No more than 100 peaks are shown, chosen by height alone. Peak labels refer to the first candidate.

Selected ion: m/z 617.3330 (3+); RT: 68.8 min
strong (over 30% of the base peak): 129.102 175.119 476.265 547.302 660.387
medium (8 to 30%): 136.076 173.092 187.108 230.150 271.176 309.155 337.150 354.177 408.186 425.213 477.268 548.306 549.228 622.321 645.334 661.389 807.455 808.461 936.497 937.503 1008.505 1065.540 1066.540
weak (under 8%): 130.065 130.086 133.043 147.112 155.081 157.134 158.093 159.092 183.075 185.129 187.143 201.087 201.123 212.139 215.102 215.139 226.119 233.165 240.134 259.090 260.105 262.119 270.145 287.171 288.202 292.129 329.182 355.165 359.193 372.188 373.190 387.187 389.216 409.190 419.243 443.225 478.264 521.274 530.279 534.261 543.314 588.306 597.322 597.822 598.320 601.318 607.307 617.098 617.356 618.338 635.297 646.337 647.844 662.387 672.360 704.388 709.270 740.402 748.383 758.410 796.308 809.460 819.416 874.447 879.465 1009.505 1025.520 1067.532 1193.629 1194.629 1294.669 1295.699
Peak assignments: 157.134 = int(AL-CO); 158.093 = y1-NH3; 173.092 = a2; 175.119 = y1; 183.075 = b2-H2O; 185.129 = int(AL); 187.143 = int(LT-CO); 201.087 = b2; 212.139 = int(TK-H2O); 215.139 = int(LT); 230.150 = int(TK); 259.090 = int(EE); 260.105 = int(AGM); 270.145 = b5-NH3²⁺; 271.176 = y2-NH3; 288.202 = y2; 329.182 = b6²⁺; 354.177 = b3-H2O; 355.165 = b3-NH3; 359.193 = int(TKE); 372.188 = b3; 373.190 = int(LAGM); 387.187 = int(KEE); 389.216 = int(FLAG); 419.243 = y3; 425.213 = b4-H2O; 443.225 = b4; 476.265 = y4; 477.268 = y4 M+1; 530.279 = y5-NH3; 547.302 = y5; 548.306 = y5 M+1; 597.322 = y10²⁺; 597.822 = y10²⁺ M+1; 598.320 = y10²⁺ M+2; 647.844 = y11²⁺; 660.387 = y6; 661.389 = y6 M+1; 662.387 = y6 M+2; 704.388 = y12²⁺; 807.455 = y7; 808.461 = y7 M+1; 809.460 = y7 M+2; 936.497 = y8; 937.503 = y8 M+1; 1025.520 = b9-H2O; 1065.540 = y9; 1066.540 = y9 M+1; 1193.629 = y10; 1194.629 = y10 M+1
Peptide: EAK[Carbamyl]ALTKEEFLAGMLR
Posterior probability: 0.90
Formula: C81H136N22O25S
Calculated mass: 1848.9768 Da
Precursor error: +0.2 ppm
Matched intensity: 63%
Bonds covered: 14 of 15
Measured neutral mass: 1848.977 Da
Order not shown by the fragments: E1-A2

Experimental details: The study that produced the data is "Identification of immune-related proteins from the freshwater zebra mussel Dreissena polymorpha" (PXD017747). The sample derives from Dreissena polymorpha. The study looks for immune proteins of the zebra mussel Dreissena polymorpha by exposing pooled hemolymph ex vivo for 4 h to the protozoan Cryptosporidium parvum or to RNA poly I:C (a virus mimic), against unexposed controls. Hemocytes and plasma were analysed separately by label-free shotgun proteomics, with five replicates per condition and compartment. The protein sample was treated with trypsin for digestion. Data acquired on Q Exactive HF.